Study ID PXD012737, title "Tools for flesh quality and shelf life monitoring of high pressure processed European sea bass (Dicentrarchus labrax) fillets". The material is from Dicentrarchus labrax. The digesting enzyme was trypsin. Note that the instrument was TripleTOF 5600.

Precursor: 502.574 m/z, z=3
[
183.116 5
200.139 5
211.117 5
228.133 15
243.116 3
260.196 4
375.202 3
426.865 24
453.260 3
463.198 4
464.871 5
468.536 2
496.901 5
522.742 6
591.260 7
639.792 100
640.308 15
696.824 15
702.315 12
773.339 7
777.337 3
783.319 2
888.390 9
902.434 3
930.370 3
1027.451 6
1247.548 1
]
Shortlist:
1. LNPHRDFYNC(+71.04)R: 0.99
Modifications: propionamide on C10; Chemical formula: C65H96N22O18S; Calculated monoisotopic mass: 1504.6994 Da; Explained intensity: 70%; Bond coverage: 5 of 10; From protein: AMP deaminase (ampd1, A0A8C4IA17); Residues: 311-321; Protein's organism: Dicentrarchus labrax; Observed mass: 1504.700 Da; Order not fixed by the main ion series: R5-D6, F7-R11
Ions assigned:
773.34: y5+
522.74: y7++
591.26: y8++
639.79: y9++
426.87: y9+++
696.82: y10++
228.13: b2+
1027.45: y7-NH3+
200.14: a2+
496.90: prec-NH3+++